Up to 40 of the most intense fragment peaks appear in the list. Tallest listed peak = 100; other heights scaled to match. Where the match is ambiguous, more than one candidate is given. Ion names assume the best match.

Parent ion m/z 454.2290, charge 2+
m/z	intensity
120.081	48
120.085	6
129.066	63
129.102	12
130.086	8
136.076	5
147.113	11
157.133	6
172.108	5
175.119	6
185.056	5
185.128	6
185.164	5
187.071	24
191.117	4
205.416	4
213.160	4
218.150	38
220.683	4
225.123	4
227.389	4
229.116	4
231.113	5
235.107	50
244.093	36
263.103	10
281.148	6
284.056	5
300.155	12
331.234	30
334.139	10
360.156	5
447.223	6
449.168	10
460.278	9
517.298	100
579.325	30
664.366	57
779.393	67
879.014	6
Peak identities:
| m/z | ion |
|---|---|
| 147.113 | y1 |
| 218.150 | y2 |
| 331.234 | y3 |
| 460.278 | y4 |
| 517.298 | y5 |
| 664.366 | y6 |
| 779.393 | y7 |
| 129.066 | b2 |
| 244.093 | b3 |
| 129.102 | y1-H2O |
| 130.086 | y1-NH3 |
| 157.133 | internal LA-CO |
| 185.128 | internal LA |
| 187.071 | internal AD |
| 235.107 | internal DF-CO |
| 263.103 | internal DF |
| 300.155 | internal GEL |
| 334.139 | internal ADF |
| 447.223 | internal FGEL |
| 449.168 | internal DFGE |
| 120.081 | Imm-F |
Proposed peptides:
#1 GADFGELAK, 99%
Modified residues: none | Precursor error: -1.4 ppm | Intensity explained: 84% | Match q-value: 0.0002 | From protein: peptidylprolyl isomerase (THSYN_19480, A0A2K8UCW5) | Position in protein: 180-188 | Protein's organism: Candidatus Thiodictyon | Order taken from the database: G1-A2

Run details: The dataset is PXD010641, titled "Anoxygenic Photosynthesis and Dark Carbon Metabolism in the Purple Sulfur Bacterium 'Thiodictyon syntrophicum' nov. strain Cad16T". Sample origin: Candidatus Thiodictyon syntrophicum str. Cad16. Experimental condition: strain: Cad16T; genome: GCA_002813775.1; material: cells from in situ dialysis bag culture; medium: autotrophic Pfennig's medium II; setting: Lake Cadagno chemocline, in situ. The proteins underwent trypsin digestion. These are HCD spectra acquired on Q Exactive.